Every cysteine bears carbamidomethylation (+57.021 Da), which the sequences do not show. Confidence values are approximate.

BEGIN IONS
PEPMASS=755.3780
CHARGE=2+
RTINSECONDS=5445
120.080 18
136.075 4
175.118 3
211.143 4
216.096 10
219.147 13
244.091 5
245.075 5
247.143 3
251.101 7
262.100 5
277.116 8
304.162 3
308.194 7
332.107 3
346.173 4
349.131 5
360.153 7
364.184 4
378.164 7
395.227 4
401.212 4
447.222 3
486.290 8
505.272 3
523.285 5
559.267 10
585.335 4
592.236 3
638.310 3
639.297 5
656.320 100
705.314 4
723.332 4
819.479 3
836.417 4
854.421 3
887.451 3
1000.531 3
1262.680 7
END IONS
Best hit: FETLSYLPPLSQD (high)
Elemental formula: C70H104N14O23; Calculated mass: 1508.7399 Da; Precursor mass error: +1.0 ppm; Share of listed intensity explained: 78%; Bond coverage: 6 of 12; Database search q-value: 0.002; Precursor neutral mass: 1508.741 Da; Residues the ladder does not order: F1-E2, L4-L7, P9-L10, Q12-D13
What each peak is: 262.100 is y2, 349.131 is y3, 559.267 is y5, 656.320 is y6, 277.116 is b2, 378.164 is b3, 854.421 is b7, 244.091 is y2-H2O, 245.075 is y2-NH3, 332.107 is y3-NH3, 638.310 is y6-H2O, 639.297 is y6-NH3, 360.153 is b3-H2O, 723.332 is b6-H2O, 836.417 is b7-H2O, 211.143 is internal LP, 216.096 is internal SQ, 251.101 is internal SY, 308.194 is internal LPP, 346.173 is internal LSY-H2O, 364.184 is internal LSY, 395.227 is internal PPLS, 523.285 is internal PPLSQ, 120.080 is imm F, 136.075 is imm Y

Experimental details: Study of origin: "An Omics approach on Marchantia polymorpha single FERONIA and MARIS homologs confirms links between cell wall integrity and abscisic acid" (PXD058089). This sample is of Marchantia polymorpha origin. Conditions of this sample: run type: fraction series; material: thallus with rhizoids; pooled conditions: Tak-1, Tak-2, Mpfer-1, Mpmri-1; extract: strong cation exchange fractionation; fraction: SCX fraction 6. Digested with trypsin. Spectra were acquired by HCD fragmentation; the instrument was Q Exactive Plus.